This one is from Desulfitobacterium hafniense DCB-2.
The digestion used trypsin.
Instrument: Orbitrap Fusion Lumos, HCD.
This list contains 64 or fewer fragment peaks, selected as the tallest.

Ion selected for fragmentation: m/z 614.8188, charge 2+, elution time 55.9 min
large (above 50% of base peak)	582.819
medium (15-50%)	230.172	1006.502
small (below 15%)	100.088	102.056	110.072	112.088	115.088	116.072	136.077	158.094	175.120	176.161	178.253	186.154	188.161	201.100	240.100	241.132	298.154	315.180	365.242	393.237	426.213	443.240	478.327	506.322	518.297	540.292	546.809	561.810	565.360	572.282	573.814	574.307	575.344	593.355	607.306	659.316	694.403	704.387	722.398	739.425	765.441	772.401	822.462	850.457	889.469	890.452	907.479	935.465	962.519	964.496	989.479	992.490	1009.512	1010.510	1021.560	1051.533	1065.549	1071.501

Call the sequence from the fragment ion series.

Given a precursor m/z of 614.8188 and a charge of 2+, the neutral mass equals 1227.623 Da.

Reading the b ions from the N-terminus, with a proton (1.007) as the start:
b1 393.237: +392.230 = Y with the terminal +229.16
b2 506.322: +113.085 = L/I
b3 593.355: +87.033 = S
b4 722.398: +129.043 = E
b5 850.457: +128.059 = Q
b6 907.479: +57.022 = G
From the last b ion to the whole peptide (MH+, less water): 303.14 = a gap that fits M(+15.99) + R (order open)

The steps fix [TMT6plex]-YLSEQG[303.14], where a mass stands for residues that they leave open. Each L may be isoleucine.

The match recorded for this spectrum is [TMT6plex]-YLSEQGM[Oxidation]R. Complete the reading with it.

M[Oxidation]R weighs 303.137, for the gap of 303.14.
Total: 1227.612 Da calculated, 1227.623 Da from the precursor.

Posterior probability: 99%
Peak identities: 102.056 is imm(E); 112.088 is imm(R-NH3); 136.077 is imm(Y); 158.094 is y1-NH3; 175.120 is y1; 230.172 is whole tag; 315.180 is y3-CH4SO; 365.242 is a1; 393.237 is b1; 443.240 is y4-CH4SO; 478.327 is a2; 506.322 is b2; 565.360 is a3; 572.282 is y5-CH4SO; 575.344 is b3-H2O; 582.819 is precursor-CH4SO++; 593.355 is b3; 659.316 is y6-CH4SO; 694.403 is a4; 704.387 is b4-H2O; 722.398 is b4; 772.401 is y7-CH4SO; 822.462 is a5; 850.457 is b5; 889.469 is b6-H2O; 890.452 is b6-NH3; 907.479 is b6